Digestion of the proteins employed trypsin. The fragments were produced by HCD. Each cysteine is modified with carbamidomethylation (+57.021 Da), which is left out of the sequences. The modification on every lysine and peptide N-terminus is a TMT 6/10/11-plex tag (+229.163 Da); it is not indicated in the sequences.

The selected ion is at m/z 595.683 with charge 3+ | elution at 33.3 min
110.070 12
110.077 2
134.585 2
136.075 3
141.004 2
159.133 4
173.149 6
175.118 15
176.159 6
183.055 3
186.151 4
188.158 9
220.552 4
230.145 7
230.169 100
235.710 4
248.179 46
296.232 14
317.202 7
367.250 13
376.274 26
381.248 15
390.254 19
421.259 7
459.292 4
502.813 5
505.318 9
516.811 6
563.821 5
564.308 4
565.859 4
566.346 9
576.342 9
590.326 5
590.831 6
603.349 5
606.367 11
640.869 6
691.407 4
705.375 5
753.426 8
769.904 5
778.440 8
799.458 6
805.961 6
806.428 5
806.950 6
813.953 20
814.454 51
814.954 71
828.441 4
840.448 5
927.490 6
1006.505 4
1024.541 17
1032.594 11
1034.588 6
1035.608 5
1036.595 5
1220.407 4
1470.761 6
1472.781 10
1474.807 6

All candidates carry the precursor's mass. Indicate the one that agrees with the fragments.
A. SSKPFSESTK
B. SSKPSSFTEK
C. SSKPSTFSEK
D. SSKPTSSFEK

B. How many b and y ions match? 7 for A, 13 for B, 9 for C and 9 for D.

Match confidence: very strong
Matched peaks:
- 376.27: y1+
- 505.32: y2+
- 606.37: y3+
- 753.43: y4+
- 927.49: y6+
- 1024.54: y7+
- 691.41: y8++
- 317.20: b1+
- 381.25: b3++
- 1032.59: b6+
- 516.81: b6++
- 640.87: b8++
- 705.38: b9++
- 421.26: b4-NH3++
- 230.17: whole tag